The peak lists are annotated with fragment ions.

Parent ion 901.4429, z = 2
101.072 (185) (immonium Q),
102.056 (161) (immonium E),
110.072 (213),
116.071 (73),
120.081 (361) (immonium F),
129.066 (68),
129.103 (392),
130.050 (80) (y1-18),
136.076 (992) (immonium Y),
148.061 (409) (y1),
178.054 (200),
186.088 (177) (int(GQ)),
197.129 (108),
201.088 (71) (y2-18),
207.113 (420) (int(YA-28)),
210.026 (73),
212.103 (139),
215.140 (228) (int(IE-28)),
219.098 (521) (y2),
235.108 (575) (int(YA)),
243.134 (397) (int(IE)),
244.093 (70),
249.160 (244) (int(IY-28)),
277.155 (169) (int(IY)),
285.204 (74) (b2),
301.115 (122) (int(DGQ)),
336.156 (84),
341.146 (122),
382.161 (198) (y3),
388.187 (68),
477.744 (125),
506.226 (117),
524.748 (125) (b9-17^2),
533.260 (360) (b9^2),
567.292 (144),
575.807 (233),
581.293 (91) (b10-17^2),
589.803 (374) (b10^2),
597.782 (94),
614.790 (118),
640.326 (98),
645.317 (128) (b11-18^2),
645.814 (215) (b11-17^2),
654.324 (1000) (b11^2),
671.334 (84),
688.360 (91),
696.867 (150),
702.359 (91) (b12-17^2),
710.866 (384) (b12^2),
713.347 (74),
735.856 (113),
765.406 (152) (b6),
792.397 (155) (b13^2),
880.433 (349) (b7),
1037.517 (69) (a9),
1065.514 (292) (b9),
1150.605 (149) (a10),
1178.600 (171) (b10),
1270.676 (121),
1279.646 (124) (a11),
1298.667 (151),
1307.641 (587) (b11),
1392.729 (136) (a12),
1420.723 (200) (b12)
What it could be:
1. KRFGFEDGQIEIYAE [confident]
Modified residues: none; Precursor error: +1.7 ppm; Cleavages seen: 9 of 14; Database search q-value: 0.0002; Measured neutral mass: 1800.871 Da; Order not fixed by the main ion series: K1-R2, F3-E6, G8-Q9

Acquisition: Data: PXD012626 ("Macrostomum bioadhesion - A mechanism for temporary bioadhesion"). Species sampled: Macrostomum lignano. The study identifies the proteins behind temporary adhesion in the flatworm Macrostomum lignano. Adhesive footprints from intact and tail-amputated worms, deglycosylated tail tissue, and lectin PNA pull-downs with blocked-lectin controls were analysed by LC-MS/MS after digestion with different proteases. Sample details: strain: DV1; material: tail tissue; extract: deglycosylated. Enzyme: Lys-N. Measured on Q Exactive (HCD).